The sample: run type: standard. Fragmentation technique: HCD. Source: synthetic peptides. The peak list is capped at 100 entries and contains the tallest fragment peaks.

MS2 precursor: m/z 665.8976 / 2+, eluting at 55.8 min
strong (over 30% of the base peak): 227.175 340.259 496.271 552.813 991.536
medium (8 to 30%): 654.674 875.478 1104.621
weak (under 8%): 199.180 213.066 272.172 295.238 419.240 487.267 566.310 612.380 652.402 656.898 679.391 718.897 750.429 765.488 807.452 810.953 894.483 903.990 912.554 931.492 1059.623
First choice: LLLPSGALFFPR, probability 0.99
Formula: C66H103N15O14; Calculated monoisotopic mass: 1329.7809 Da; Matched intensity: 90%; Cleavages seen: 9 of 11; Order taken from the database: P11-R12
Peaks accounted for: a2 at 199.180 | b2 at 227.175 | y2 at 272.172 | b3 at 340.259 | y3 at 419.240 | y9-H2O++ at 487.267 | y9++ at 496.271 | y10++ at 552.813 | y4 at 566.310 | b7 at 652.402 | precursor-H2O++ at 656.898 | y5 at 679.391 | y6 at 750.429 | b8 at 765.488 | y7 at 807.452 | y8 at 894.483 | b9 at 912.554 | y9 at 991.536 | b10 at 1059.623 | y10 at 1104.621